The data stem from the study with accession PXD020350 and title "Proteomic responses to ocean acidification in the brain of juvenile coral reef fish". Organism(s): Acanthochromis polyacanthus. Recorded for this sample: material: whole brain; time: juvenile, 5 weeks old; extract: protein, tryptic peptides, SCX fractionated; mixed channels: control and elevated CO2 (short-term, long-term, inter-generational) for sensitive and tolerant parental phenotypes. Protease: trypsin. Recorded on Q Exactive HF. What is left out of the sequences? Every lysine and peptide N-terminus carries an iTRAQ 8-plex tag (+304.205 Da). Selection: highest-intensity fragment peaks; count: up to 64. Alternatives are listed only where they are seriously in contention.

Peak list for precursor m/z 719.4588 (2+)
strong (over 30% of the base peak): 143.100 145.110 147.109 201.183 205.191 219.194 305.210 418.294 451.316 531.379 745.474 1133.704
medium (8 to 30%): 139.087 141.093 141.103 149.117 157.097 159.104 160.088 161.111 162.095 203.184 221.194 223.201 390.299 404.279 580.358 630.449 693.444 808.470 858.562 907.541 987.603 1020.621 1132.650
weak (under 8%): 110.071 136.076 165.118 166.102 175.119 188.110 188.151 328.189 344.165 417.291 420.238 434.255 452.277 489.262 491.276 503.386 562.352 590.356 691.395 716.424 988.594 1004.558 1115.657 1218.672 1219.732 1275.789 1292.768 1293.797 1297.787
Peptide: ILVDIEK
Certainty: 0.99
Formula: C52[13C]14H116N14[15N]2O18 | Theoretical neutral mass: 1436.9064 Da | Intensity explained: 37% | Taxon: Acanthochromis polyacanthus | Neutral mass: 1436.903 Da
Fragment ions:
305.210 → tag ion
328.189 → LVD internal
390.299 → a1
418.294 → b1
451.316 → y1
503.386 → a2
531.379 → b2
562.352 → y2-H2O
580.358 → y2
630.449 → b3
693.444 → y3
745.474 → b4
808.470 → y4
858.562 → b5
907.541 → y5
987.603 → b6
1020.621 → y6